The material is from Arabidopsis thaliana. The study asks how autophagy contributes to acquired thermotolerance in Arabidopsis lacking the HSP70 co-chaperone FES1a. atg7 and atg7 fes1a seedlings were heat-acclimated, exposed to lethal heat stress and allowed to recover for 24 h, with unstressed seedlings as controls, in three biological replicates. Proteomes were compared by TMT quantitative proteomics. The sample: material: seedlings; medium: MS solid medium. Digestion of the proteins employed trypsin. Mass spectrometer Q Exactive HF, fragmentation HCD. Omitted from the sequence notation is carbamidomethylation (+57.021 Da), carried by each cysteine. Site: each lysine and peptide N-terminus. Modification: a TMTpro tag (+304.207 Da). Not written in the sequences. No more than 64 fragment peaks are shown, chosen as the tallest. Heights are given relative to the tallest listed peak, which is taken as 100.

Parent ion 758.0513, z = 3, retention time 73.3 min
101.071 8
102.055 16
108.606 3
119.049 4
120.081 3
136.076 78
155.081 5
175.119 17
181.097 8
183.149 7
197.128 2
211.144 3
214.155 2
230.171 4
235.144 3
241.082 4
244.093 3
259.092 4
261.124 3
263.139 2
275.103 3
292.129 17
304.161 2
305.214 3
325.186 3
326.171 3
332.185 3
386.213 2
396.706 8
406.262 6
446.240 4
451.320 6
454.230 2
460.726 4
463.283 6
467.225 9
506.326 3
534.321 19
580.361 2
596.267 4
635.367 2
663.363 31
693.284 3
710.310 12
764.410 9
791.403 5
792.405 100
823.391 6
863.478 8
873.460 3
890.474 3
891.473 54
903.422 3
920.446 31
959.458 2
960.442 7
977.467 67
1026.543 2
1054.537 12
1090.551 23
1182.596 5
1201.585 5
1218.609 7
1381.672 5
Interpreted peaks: {"y1 +R": 175.12, "y2 +E": 304.16, "y3 +Y": 467.23, "y4 +E": 596.27, "y5 +N": 710.31, "y6 +L": 823.39, "y7 +P": 920.45, "y7²⁺": 460.73, "y8 +G": 977.47, "y9 +L": 1090.55, "y10 +Q": 1218.61, "y11 +Y": 1381.67, "b1 +T": 406.26, "b2 +G": 463.28, "b3 +A": 534.32, "b4 +E": 663.36, "b5 +E": 792.41, "b6 +V": 891.47, "b7 +Y": 1054.54, "b8 +Q": 1182.60, "y5-NH3": 693.28, "y7-NH3": 903.42, "y8-H2O": 959.46, "y8-NH3": 960.44, "y10-NH3": 1201.59, "b6-H2O": 873.46, "a3": 506.33, "a4": 635.37, "a5": 764.41, "a6": 863.48, "a7": 1026.54, "int. GP": 155.08, "int. PL-CO": 183.15, "int. PL": 211.14, "int. VY-CO": 235.14, "int. EE-H2O": 241.08, "int. NE": 244.09, "int. EE": 259.09, "int. VY": 263.14, "int. YQ": 292.13, "int. PLN": 325.19, "int. PLNE": 454.23, "imm Q": 101.07, "imm E": 102.06, "imm Y": 136.08, "intact tag": 305.21}
Candidate: TGAEEVYQLGPLNEYER
Conf.: secure, 99%
Mods: only the fixed ones | Chemical formula: C94[13C]7H155N23[15N]2O34 | Cleavages seen: 16 of 16 | Order not fixed by the main ion series: none